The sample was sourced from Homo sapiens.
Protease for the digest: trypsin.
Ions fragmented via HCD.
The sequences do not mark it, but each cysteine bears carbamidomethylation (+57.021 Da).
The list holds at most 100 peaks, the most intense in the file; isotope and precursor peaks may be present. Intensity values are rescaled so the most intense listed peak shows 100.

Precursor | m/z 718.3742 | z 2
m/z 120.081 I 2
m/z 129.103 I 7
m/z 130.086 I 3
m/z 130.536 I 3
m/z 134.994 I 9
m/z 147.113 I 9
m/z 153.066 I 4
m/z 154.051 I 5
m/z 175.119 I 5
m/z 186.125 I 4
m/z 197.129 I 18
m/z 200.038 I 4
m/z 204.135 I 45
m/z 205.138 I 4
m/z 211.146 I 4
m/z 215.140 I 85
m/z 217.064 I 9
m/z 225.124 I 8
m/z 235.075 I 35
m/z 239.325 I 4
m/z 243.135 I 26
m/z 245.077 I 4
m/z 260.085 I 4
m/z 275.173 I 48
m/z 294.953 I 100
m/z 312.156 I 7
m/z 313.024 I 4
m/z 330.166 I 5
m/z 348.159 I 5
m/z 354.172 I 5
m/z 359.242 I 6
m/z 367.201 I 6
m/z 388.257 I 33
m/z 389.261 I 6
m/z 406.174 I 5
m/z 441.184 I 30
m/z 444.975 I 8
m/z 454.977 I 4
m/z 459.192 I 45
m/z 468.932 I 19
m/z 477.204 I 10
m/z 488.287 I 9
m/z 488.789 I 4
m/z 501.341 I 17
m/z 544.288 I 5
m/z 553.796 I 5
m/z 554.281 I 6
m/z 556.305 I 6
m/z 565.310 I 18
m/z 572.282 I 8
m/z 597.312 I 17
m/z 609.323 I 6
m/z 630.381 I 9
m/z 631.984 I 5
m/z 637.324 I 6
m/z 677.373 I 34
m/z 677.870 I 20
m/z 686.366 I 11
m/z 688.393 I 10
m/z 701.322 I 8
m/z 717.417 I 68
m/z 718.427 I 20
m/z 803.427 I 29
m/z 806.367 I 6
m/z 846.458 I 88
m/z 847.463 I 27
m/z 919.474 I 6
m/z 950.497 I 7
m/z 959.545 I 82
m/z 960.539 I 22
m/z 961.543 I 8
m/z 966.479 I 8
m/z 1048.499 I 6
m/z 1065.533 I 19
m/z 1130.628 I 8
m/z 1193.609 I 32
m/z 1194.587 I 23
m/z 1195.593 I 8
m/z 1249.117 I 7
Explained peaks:
147.113 → y1+ +K
204.135 → y2+ +G
275.173 → y3+ +A
388.257 → y4+ +L
501.341 → y5+ +I
630.381 → y6+ +E
846.458 → y8+ +ES
959.545 → y9+ +L
553.796 → y10++ +M[+15.9949]
1193.609 → y11+ +S
597.312 → y11++
243.135 → b2+ +EL
330.166 → b3+ +S
477.204 → b4+ +M[+15.9949]
806.367 → b7+ +LES
1048.499 → b9+ +EI
129.103 → y1-H2O+
130.086 → y1-NH3+
186.125 → y2-H2O+
565.310 → y11-CH4SO++
225.124 → b2-H2O+
312.156 → b3-H2O+
459.192 → b4-H2O+
572.282 → b5-H2O+
701.322 → b6-H2O+
215.140 → a2+
217.064 → int. SM[+15.9949]-H2O
235.075 → int. SM[+15.9949]
348.159 → int. LSM[+15.9949]
205.138 → y2+ 13C
389.261 → y4+ 13C
847.463 → y8+ 13C
Peptide candidates:
1. ELSM[+15.9949]LESEILAGK 99%
Mods: oxidation on M4
Explained intensity: 54%
Cleavages seen: 10 of 12
Protein's organism: Homo sapiens